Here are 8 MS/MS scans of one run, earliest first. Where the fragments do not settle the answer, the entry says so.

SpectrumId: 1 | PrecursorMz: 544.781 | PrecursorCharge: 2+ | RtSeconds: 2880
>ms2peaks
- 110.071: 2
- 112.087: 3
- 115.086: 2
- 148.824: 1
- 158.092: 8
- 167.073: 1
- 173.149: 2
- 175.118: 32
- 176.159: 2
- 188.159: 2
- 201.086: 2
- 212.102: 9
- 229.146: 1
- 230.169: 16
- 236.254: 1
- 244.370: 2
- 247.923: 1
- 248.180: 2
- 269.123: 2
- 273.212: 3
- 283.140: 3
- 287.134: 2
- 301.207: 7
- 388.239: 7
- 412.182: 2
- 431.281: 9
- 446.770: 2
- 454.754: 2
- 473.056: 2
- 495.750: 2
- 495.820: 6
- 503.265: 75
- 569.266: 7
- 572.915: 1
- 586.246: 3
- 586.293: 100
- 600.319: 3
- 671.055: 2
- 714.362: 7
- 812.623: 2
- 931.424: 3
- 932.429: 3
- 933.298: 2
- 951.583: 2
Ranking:
- (+229.16)-ASDPNAER | secure, 99%
PTMs: a TMT 6/10/11-plex tag on the N-terminus | Molecular formula: C41[13C]4H74N13[15N]O17 | Calculated monoisotopic mass: 1087.5461 Da | Bonds covered: 6 of 7 | Protein: Uncharacterized protein (CHLRE_12g484900v5, A0A2K3D1R4)
Matched peaks:
m/z 175.118: y1
m/z 586.293: y5
m/z 301.207: b1
m/z 388.239: b2
m/z 503.265: b3
m/z 600.319: b4
m/z 714.362: b5
m/z 158.092: y1-NH3
m/z 287.134: y2-NH3
m/z 569.266: y5-NH3
m/z 273.212: a1
m/z 201.086: internal AE
m/z 212.102: internal PN
m/z 283.140: internal PNA
m/z 412.182: internal PNAE
m/z 112.087: immonium R-NH3
m/z 230.169: tag ion

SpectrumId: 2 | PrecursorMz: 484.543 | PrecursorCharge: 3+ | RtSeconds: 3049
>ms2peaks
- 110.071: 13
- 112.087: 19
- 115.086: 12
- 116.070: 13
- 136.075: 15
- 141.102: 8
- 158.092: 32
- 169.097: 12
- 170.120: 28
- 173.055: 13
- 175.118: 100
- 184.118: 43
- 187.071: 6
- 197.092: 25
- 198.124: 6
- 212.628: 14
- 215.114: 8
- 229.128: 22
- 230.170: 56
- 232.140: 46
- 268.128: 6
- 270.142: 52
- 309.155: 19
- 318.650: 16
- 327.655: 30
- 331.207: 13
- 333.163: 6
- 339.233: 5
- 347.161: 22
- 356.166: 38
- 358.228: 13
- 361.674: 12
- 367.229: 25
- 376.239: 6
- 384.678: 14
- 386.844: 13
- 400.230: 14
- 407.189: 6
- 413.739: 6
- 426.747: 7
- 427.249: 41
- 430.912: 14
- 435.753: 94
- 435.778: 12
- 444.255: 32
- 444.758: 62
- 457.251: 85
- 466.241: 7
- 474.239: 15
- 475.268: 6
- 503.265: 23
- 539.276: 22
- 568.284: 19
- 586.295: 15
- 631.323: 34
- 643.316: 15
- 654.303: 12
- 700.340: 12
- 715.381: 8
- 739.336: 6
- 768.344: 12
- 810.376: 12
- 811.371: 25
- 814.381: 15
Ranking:
- (+229.16)-HGDDGGEGS(+79.97)VGR | secure, 99%
PTMs: a TMT 6/10/11-plex tag on the N-terminus and phosphorylation on S9 | Molecular formula: C51[13C]4H88N18[15N]O25P | Calculated monoisotopic mass: 1450.6041 Da | Bonds covered: 9 of 11 | Protein: Cyclic nucleotide-binding domain-containing protein (CHLRE_10g450100v5, A0A2K3DB39)
Matched peaks:
m/z 175.118: y1
m/z 232.140: y2
m/z 331.207: y3
m/z 367.229: b1
m/z 184.118: b1++
m/z 212.628: b2++
m/z 539.276: b3
m/z 270.142: b3++
m/z 654.303: b4
m/z 327.655: b4++
m/z 356.166: b5++
m/z 768.344: b6
m/z 384.678: b6++
m/z 158.092: y1-NH3
m/z 215.114: y2-NH3
m/z 400.230: y4-H3PO4
m/z 457.251: y5-H3PO4
m/z 229.128: y5-H3PO4++
m/z 586.295: y6-H3PO4
m/z 643.316: y7-H3PO4
m/z 700.340: y8-H3PO4
m/z 318.650: b4-H2O++
m/z 347.161: b5-H2O++
m/z 339.233: a1
m/z 173.055: internal GD
m/z 187.071: internal GE
m/z 110.071: immonium H
m/z 112.087: immonium R-NH3
m/z 230.170: tag ion

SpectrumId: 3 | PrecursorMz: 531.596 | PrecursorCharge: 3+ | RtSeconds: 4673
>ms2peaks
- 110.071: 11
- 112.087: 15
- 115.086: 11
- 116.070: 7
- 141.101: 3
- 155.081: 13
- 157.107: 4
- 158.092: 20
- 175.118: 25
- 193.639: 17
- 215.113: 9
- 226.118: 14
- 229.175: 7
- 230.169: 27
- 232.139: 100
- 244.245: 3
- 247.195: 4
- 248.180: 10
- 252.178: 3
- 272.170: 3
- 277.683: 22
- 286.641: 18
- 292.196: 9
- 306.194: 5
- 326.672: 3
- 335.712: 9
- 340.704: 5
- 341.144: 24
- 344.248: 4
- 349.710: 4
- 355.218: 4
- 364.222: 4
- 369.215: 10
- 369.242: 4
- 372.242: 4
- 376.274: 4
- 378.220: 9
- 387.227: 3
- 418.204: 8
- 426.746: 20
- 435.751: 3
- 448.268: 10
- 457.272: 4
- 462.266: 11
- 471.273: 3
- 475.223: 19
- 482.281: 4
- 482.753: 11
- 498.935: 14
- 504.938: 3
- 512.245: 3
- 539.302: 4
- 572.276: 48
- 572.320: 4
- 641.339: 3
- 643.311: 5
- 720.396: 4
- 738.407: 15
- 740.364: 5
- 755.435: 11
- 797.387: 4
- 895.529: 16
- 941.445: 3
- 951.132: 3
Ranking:
- (+229.16)-RVS(+79.97)GSGPAPGADGR | secure, 99%
PTMs: a TMT 6/10/11-plex tag on the N-terminus and phosphorylation on S3 | Molecular formula: C59[13C]4H107N21[15N]O24P | Calculated monoisotopic mass: 1591.7671 Da | Bonds covered: 10 of 13 | Protein: Flagellar associated protein (CHLRE_09g387689v5, A0A2K3DDV4)
Matched peaks:
m/z 175.118: y1
m/z 232.139: y2
m/z 418.204: y4
m/z 475.223: y5
m/z 572.276: y6
m/z 286.641: y6++
m/z 643.311: y7
m/z 740.364: y8
m/z 797.387: y9
m/z 941.445: y11
m/z 193.639: b1++
m/z 326.672: b3++
m/z 157.107: y1-H2O
m/z 158.092: y1-NH3
m/z 215.113: y2-NH3
m/z 277.683: b3-H3PO4++
m/z 306.194: b4-H3PO4++
m/z 349.710: b5-H3PO4++
m/z 755.435: b6-H3PO4
m/z 378.220: b6-H3PO4++
m/z 426.746: b7-H3PO4++
m/z 462.266: b8-H3PO4++
m/z 539.302: b10-H3PO4++
m/z 498.935: parent-H3PO4+++
m/z 155.081: internal GP
m/z 226.118: internal GPA
m/z 341.144: internal PGAD
m/z 112.087: immonium R-NH3
m/z 230.169: tag ion

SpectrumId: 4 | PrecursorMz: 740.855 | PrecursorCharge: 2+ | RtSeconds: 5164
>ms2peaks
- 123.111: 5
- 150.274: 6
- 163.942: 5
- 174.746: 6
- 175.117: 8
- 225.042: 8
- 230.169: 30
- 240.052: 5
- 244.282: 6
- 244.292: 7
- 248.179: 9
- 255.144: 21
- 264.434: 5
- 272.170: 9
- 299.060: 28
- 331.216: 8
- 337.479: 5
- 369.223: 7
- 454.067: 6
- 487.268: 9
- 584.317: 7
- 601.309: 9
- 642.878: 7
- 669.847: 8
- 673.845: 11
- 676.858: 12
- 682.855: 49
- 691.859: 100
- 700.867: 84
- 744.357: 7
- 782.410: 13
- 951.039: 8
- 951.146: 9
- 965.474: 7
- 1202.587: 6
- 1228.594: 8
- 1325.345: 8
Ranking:
- (+229.16)-TSS(+79.97)NPTGPASPR | favoured, 80%
- (+229.16)-TS(+79.97)SNPTGPASPR | outside chance, 15%
Protein: Tubulin tyrosine ligase (CHLRE_02g146650v5, A0A2K3E3N5)
Matched peaks (top candidate):
m/z 175.117: y1
m/z 272.170: y2
m/z 584.317: y6
m/z 782.410: y8
m/z 331.216: b1
m/z 255.144: y2-NH3
m/z 965.474: y10-H3PO4
m/z 487.268: b3-H3PO4
m/z 601.309: b4-H3PO4
m/z 691.859: parent-H3PO4++
m/z 230.169: tag ion

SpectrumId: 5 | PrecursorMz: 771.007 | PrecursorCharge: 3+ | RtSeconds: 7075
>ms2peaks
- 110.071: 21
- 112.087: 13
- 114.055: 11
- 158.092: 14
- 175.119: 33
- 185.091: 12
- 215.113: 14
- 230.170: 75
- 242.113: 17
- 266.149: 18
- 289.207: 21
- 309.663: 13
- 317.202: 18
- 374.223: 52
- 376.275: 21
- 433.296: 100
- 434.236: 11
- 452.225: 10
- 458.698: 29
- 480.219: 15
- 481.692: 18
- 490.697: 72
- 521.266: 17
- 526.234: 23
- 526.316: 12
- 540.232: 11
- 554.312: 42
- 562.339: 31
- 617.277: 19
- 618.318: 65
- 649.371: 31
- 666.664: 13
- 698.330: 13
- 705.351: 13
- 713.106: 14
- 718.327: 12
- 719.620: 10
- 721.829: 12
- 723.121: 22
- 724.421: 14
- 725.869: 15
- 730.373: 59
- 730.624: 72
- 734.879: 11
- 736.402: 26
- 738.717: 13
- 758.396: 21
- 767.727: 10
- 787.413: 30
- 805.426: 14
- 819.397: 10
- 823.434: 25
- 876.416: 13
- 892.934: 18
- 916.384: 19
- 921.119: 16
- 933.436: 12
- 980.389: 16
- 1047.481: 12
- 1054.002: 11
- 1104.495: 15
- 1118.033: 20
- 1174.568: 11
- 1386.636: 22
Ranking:
- (+42.01)-AQTHHTM(+15.99)DVES(+79.97)LSSSEGK(+229.16) | probable, 90%
- (+42.01)-AQTHHTM(+15.99)DVESLS(+79.97)SSEGK(+229.16) | outside chance, 10%
PTMs: acetylation on the N-terminus, oxidation on M7, phosphorylation on S11 and a TMT 6/10/11-plex tag on K18 | Molecular formula: C88[13C]4H149N25[15N]O39PS | Calculated monoisotopic mass: 2310.0038 Da | Bonds covered: 13 of 17 | Protein: GPR1/FUN34/yaaH family protein (CHLRE_17g702900v5, A0A2K3CP17)
Matched peaks (top candidate):
m/z 376.275: y1
m/z 433.296: y2
m/z 562.339: y3
m/z 649.371: y4
m/z 736.402: y5
m/z 823.434: y6
m/z 114.055: b1
m/z 242.113: b2
m/z 480.219: b4
m/z 617.277: b5
m/z 718.327: b6
m/z 980.389: b8
m/z 490.697: b8++
m/z 540.232: b9++
m/z 805.426: y6-H2O
m/z 916.384: b8-CH4SO
m/z 481.692: b8-H2O++
m/z 452.225: a4
m/z 110.071: immonium H
m/z 230.170: tag ion

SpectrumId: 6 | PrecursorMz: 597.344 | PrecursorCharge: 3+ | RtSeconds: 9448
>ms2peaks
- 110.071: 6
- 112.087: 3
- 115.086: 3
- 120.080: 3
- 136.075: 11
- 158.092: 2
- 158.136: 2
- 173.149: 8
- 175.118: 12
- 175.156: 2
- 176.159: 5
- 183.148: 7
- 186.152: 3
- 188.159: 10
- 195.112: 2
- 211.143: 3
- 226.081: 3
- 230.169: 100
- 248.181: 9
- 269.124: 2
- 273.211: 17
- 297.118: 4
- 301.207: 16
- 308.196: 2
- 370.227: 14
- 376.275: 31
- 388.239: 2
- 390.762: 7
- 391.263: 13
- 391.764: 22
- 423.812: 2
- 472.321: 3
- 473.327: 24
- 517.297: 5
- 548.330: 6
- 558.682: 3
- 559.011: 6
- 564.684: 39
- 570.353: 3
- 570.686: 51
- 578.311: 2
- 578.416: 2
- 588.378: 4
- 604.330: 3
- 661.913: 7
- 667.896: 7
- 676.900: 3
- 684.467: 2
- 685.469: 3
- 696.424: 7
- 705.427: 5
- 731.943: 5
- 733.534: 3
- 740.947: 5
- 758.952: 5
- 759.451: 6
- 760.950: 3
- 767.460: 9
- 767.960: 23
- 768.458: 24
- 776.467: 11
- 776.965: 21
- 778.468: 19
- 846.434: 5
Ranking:
- (+229.16)-AS(+79.97)FSQNLK(+229.16)K(+229.16) | probable, 95%
PTMs: a TMT 6/10/11-plex tag on the N-terminus, phosphorylation on S2, a TMT 6/10/11-plex tag on K8 and a TMT 6/10/11-plex tag on K9 | Molecular formula: C69[13C]12H136N16[15N]3O23P | Calculated monoisotopic mass: 1789.0108 Da | Bonds covered: 6 of 8 | Protein: Ion transport domain-containing protein (CHLRE_10g434600v5, A0A2K3DA34)
Matched peaks:
m/z 376.275: y1
m/z 733.534: y2
m/z 423.812: y3++
m/z 588.378: y6++
m/z 661.913: y7++
m/z 301.207: b1
m/z 472.321: y4-NH3++
m/z 696.424: y8-H3PO4++
m/z 370.227: b2-H3PO4
m/z 517.297: b3-H3PO4
m/z 604.330: b4-H3PO4
m/z 846.434: b6-H3PO4
m/z 273.211: a1
m/z 564.684: parent-H3PO4+++
m/z 120.080: immonium F
m/z 230.169: tag ion

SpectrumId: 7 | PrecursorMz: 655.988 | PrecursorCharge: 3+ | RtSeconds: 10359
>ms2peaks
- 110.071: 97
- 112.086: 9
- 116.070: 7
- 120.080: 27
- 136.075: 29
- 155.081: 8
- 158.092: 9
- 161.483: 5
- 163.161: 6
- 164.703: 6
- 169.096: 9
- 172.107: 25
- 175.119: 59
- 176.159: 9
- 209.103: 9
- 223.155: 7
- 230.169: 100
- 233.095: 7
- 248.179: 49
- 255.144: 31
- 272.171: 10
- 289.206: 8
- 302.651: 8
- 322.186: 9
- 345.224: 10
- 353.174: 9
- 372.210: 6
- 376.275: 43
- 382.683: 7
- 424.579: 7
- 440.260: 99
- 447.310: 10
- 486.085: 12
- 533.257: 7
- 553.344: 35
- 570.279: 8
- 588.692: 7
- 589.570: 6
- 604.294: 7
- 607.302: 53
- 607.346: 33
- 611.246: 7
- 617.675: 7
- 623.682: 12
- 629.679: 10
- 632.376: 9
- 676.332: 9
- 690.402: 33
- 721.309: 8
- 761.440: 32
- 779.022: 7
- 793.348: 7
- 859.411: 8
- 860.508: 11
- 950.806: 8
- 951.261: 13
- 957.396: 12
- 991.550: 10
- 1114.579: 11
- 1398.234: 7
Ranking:
- (+229.16)-SM(+15.99)S(+79.97)ATATMVAHLPAPR | uncertain, 50%
- (+229.16)-S(+79.97)M(+15.99)SATATMVAHLPAPR | uncertain, 45%
Protein: Uncharacterized protein (CHLRE_01g049300v5, A0A2K3E7X6)
Matched peaks (top candidate):
m/z 175.119: y1
m/z 272.171: y2
m/z 172.107: y3++
m/z 440.260: y4
m/z 553.344: y5
m/z 690.402: y6
m/z 761.440: y7
m/z 860.508: y8
m/z 991.550: y9
m/z 158.092: y1-NH3
m/z 255.144: y2-NH3
m/z 533.257: b3-H3PO4
m/z 604.294: b4-H3PO4
m/z 957.396: b7-H2O
m/z 289.206: a1
m/z 169.096: internal PA
m/z 209.103: internal AH
m/z 233.095: internal TM
m/z 322.186: internal AHL
m/z 110.071: immonium H
m/z 112.086: immonium R-NH3
m/z 230.169: tag ion

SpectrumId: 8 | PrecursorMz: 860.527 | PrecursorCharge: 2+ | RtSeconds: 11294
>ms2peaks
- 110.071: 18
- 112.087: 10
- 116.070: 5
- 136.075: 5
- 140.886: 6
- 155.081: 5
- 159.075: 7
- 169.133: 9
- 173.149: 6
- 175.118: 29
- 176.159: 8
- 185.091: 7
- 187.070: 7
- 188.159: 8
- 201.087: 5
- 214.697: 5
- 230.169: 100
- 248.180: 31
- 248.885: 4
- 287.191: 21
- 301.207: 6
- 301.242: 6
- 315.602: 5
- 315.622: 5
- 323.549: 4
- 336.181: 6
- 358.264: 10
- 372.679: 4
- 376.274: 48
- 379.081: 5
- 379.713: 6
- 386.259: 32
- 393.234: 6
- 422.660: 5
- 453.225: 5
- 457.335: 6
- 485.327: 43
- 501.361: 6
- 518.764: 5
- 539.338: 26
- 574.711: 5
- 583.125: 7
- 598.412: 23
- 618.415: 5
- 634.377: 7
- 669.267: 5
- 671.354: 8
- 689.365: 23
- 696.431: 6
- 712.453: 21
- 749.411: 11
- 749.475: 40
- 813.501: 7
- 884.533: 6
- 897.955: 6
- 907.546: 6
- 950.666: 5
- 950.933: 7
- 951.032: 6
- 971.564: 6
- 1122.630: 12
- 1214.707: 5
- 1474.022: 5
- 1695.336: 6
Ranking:
- (+229.16)-GVVLNTASPIYK(+229.16) | secure, 99%
PTMs: a TMT 6/10/11-plex tag on the N-terminus and a TMT 6/10/11-plex tag on K12 | Molecular formula: C74[13C]8H136N16[15N]2O21 | Calculated monoisotopic mass: 1719.0337 Da | Bonds covered: 10 of 11
Matched peaks:
m/z 376.274: y1
m/z 539.338: y2
m/z 749.475: y4
m/z 907.546: y6
m/z 1122.630: y8
m/z 287.191: b1
m/z 386.259: b2
m/z 485.327: b3
m/z 598.412: b4
m/z 712.453: b5
m/z 813.501: b6
m/z 884.533: b7
m/z 971.564: b8
m/z 358.264: a2
m/z 457.335: a3
m/z 159.075: internal AS
m/z 185.091: internal SP
m/z 136.075: immonium Y
m/z 230.169: tag ion

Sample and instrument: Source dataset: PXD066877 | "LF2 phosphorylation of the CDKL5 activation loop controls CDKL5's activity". This sample is of Chlamydomonas reinhardtii origin. Flagella proteins separated by SDS-PAGE, in-gel trypsin digestion, TMT 6-plex labelling, high-pH reversed-phase fractionation (8 fractions) or Fe-NTA phosphopeptide enrichment; nanoLC C18 on Q Exactive Plus or Orbitrap Fusion. The sample: method: TMT 6-plex, Q Exactive Plus. Digest: trypsin. Fragmentation mode: HCD.